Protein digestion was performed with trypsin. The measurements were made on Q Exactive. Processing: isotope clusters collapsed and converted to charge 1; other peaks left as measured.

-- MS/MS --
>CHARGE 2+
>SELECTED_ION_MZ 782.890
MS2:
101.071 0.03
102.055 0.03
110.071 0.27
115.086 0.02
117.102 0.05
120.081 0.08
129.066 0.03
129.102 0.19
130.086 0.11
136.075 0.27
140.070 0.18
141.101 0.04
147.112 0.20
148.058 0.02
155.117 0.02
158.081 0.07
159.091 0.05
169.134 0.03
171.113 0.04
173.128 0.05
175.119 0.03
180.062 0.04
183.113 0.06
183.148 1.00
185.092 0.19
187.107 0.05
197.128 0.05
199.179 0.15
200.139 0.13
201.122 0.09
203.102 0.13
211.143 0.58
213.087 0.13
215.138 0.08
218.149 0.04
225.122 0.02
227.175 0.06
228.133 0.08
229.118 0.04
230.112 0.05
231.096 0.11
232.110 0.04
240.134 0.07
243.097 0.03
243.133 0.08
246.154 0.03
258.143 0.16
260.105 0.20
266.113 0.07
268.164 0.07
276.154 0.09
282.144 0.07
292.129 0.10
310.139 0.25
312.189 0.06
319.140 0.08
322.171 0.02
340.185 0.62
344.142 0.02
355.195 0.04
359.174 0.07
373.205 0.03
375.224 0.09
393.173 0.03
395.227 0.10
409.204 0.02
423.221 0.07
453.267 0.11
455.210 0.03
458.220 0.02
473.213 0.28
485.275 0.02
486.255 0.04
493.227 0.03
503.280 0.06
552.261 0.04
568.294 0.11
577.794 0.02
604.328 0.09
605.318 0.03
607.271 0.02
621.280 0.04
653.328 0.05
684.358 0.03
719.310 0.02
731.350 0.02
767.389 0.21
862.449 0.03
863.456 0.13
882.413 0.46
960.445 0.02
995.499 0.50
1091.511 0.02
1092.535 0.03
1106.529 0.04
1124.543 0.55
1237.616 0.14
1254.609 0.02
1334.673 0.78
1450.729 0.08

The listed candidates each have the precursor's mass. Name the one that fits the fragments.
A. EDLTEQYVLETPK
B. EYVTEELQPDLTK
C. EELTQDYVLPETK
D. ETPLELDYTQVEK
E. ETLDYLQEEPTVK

D fits best.

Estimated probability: 99%
Peak identities: 101.071 is Imm-Q, 102.055 is a1, 129.102 is y1-H2O, 130.086 is y1-NH3, 136.075 is Imm-Y, 147.112 is y1, 203.102 is a2, 213.087 is b2-H2O, 231.096 is b2, 258.143 is y2-H2O, 276.154 is y2, 310.139 is b3-H2O, 312.189 is int TPL, 322.171 is int PLE-H2O, 340.185 is int PLE, 375.224 is y3, 393.173 is int YTQ, 423.221 is b4-H2O, 453.267 is int PLEL, 458.220 is int TQVE, 485.275 is y4-H2O, 486.255 is y4-NH3, 493.227 is int LDYT, 503.280 is y4, 552.261 is b5-H2O, 568.294 is int PLELD, 604.328 is y5, 767.389 is y6, 882.413 is y7, 995.499 is y8, 1106.529 is y9-H2O, 1124.543 is y9, 1237.616 is y10, 1334.673 is y11